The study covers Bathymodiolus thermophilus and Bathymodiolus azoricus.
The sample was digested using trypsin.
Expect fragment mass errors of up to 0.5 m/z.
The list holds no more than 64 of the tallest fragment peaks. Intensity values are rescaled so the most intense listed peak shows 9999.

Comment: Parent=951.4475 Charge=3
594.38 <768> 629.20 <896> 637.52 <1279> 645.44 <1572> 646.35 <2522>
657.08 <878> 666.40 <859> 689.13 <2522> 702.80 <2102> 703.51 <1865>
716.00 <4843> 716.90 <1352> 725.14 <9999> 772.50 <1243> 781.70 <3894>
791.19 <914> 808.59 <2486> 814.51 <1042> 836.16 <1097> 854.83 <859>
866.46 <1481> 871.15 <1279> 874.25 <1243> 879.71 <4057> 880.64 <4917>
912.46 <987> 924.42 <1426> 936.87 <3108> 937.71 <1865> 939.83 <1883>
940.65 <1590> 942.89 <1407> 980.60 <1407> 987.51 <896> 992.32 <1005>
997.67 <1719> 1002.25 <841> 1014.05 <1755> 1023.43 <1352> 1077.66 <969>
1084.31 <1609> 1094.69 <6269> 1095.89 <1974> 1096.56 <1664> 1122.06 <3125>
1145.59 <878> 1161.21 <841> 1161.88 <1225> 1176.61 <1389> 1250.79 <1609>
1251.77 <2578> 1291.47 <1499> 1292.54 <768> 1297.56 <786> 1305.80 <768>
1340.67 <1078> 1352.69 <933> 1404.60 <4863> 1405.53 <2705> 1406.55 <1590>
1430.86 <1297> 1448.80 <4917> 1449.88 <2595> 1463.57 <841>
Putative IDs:
#1 LMDM[+15.9949]AHQEGM[+15.9949]DLPTGVNTAYLNSIAK (prob. 35%)
#2 LM[+15.9949]DMAHQEGM[+15.9949]DLPTGVNTAYLNSIAK (prob. 30%)
#3 LM[+15.9949]DM[+15.9949]AHQEGMDLPTGVNTAYLNSIAK (prob. 25%)
Localization is not certain.
Measured neutral mass: 2851.321 Da
Peaks accounted for for the first candidate:
645.44 y6
808.59 y7
879.71 y8
980.60 y9
1094.69 y10
1250.79 y12
1448.80 y14
725.14 y14++
781.70 y15++
912.46 y17++
1176.61 b10
1291.47 b11
646.35 b11++
1404.60 b12
936.87 b17++
987.51 b18++
1161.21 b21++
1077.66 y10-NH3
871.15 b16-H2O++
1292.54 b11 isotope
1405.53 b12 isotope
1449.88 y14 isotope